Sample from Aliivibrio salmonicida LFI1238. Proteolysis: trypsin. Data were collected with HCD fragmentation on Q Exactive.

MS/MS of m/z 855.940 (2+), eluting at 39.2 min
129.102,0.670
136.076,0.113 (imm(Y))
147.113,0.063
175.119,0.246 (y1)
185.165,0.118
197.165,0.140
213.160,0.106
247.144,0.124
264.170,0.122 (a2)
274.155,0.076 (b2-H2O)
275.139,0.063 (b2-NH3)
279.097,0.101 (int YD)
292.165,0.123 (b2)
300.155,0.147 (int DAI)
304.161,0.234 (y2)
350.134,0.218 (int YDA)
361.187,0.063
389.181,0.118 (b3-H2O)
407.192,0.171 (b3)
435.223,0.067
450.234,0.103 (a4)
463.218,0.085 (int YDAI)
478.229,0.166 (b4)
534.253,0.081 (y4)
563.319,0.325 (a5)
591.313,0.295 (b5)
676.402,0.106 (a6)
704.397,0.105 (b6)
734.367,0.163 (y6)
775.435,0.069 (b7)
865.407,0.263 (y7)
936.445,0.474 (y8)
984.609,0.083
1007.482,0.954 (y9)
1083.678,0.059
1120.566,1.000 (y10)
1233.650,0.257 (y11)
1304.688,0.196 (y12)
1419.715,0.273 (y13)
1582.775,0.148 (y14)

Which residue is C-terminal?
R, that is, arginine.

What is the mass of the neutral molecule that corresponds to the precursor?
Taking the proton mass 1.00728 off the m/z and then multiplying by 2 gives 1709.865 Da.

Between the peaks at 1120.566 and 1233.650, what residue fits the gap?
Measured gap 113.084 versus residue mass 113.084: a match to leucine or isoleucine (L/I).

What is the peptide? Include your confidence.
KYDAIIAAMSITEER - 0.99

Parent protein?
Arginine/ornithine periplasmic binding protein-dependent transporter (aotJ, B6EH61), residues 84 to 98.

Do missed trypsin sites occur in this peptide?
Uncut after K1; total 1.